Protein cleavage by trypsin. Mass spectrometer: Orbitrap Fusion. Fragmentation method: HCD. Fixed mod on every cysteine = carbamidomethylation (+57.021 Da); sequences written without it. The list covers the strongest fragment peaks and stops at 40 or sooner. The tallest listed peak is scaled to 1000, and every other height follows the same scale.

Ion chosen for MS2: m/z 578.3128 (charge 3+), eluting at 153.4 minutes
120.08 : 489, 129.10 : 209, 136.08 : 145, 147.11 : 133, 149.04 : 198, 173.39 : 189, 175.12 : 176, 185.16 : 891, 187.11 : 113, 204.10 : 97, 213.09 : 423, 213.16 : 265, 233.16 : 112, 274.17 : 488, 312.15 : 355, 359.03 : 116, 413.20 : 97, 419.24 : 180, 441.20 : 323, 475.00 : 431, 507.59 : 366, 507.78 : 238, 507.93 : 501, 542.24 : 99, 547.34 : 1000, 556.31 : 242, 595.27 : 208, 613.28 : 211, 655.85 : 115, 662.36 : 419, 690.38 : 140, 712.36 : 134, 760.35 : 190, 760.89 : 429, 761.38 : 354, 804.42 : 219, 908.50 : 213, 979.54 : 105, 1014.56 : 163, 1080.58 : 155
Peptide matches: {"LVPDVETAFVDPFRK": "99%"}
Molecular formula: C81H125N19O23; Monoisotopic mass: 1731.9196 Da; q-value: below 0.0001; Observed mass: 1731.917 Da
Assigned peaks: y4 = 547.34 | a2 = 185.16 | y13^3 isotope = 507.93 | imm(F) = 120.08 | y4^2 = 274.17 | y13^2 = 760.89 | internal PD = 213.09 | y5 = 662.36 | y13^3 = 507.59 | internal VPD = 312.15 | internal PDVE = 441.20 | b2 = 213.16 | y7 = 908.50 | internal PDVETA = 613.28 | y1-H2O = 129.10 | y9 = 1080.58 | y12^2 = 712.36 | y1 = 147.11 | y8 = 979.54 | internal PDVET = 542.24